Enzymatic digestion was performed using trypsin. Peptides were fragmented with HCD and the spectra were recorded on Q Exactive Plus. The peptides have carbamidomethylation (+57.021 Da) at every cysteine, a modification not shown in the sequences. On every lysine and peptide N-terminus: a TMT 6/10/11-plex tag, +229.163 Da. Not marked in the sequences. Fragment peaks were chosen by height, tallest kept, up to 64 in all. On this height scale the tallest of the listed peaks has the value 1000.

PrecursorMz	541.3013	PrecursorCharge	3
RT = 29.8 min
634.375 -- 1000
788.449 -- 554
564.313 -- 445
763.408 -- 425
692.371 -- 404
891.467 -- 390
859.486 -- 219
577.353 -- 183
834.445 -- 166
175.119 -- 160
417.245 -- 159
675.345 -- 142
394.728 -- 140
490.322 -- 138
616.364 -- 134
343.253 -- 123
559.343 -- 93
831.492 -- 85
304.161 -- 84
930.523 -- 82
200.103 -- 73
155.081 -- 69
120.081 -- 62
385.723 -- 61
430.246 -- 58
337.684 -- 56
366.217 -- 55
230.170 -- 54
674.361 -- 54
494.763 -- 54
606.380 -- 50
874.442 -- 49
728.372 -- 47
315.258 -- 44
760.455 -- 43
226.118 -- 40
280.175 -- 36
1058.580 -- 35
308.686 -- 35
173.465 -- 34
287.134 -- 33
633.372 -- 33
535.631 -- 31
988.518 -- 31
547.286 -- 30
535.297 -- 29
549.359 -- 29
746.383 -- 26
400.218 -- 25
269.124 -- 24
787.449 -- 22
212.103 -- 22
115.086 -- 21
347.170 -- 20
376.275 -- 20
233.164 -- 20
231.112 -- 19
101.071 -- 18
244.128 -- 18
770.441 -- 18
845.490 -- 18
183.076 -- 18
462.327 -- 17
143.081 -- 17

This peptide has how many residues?
The peptide is 13 residues long.

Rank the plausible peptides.
LFSGPGAAQFLER 0.99

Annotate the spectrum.
175.119: y1
304.161: y2
417.245: y3
564.313: y4
692.371: y5
763.408: y6
834.445: y7
891.467: y8
988.518: y9
494.763: y9²⁺
343.253: b1
490.322: b2
577.353: b3
634.375: b4
788.449: b6
859.486: b7
930.523: b8
1058.580: b9
287.134: y2-NH3
400.218: y3-NH3
547.286: y4-NH3
674.361: y5-H2O
675.345: y5-NH3
337.684: y5-H2O²⁺
746.383: y6-NH3
874.442: y8-NH3
559.343: b3-H2O
616.364: b4-H2O
770.441: b6-H2O
315.258: a1
462.327: a2
549.359: a3
606.380: a4
760.455: a6
831.492: a7
535.297: precursor-H2O³⁺
115.086: internal AA-CO
143.081: internal AA
155.081: internal GP
200.103: internal AQ
212.103: internal GPG
226.118: internal PGA
347.170: internal AQF
101.071: imm. Q
120.081: imm. F
230.170: tag ion
535.631: precursor-H2O³⁺ 13C

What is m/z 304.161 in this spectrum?
At m/z 304.161: y2, corresponding to the last 2 residues (ER), charge 1+.

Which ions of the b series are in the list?
b1, b2, b3, b4, b6, b7, b8 and b9.